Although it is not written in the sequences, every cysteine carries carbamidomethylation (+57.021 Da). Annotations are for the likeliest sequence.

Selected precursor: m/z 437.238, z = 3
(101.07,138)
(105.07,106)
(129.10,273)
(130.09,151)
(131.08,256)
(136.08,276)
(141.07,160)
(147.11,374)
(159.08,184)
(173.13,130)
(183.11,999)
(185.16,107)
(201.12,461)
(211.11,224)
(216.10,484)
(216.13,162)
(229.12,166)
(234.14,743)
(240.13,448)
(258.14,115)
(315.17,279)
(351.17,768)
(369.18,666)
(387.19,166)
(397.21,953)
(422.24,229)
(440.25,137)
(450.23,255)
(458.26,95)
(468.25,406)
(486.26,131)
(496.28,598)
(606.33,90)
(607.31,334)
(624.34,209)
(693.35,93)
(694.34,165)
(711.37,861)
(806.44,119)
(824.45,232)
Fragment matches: 147.11 is y1, 234.14 is y2, 397.21 is y3, 496.28 is y4, 624.34 is y5, 711.37 is y6, 824.45 is y7, 229.12 is b2, 387.19 is b4, 486.26 is b5, 129.10 is y1-H2O, 130.09 is y1-NH3, 216.13 is y2-H2O, 606.33 is y5-H2O, 607.31 is y5-NH3, 693.35 is y6-H2O, 694.34 is y6-NH3, 806.44 is y7-H2O, 211.11 is b2-H2O, 369.18 is b4-H2O, 468.25 is b5-H2O, 201.12 is a2, 258.14 is a3, 458.26 is a5, 131.08 is internal-GT-CO, 141.07 is internal-GT-H2O, 159.08 is internal-GT, 216.10 is internal-SQ, 315.17 is internal-SQV, 101.07 is imm Q, 136.08 is imm Y
Candidate: EVGTVLSQVYSK [99%]
Chemical formula: C58H96N14O20 | Theoretical neutral mass: 1308.6925 Da | Intensity explained: 75% | Bond coverage: 9 of 11 | Organism: Homo sapiens | Precursor neutral mass: 1308.692 Da

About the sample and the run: The specimen is from Homo sapiens. Sample details: material: high density lipoprotein (HDL) particles; clinical group: chronic heart failure, NYHA class IIIb; fraction: SCX salt step 2 mM; method: 2D SCX/RP LC-MS/MS, Q Exactive. The peptides result from digestion with trypsin. Method used for fragmentation: HCD.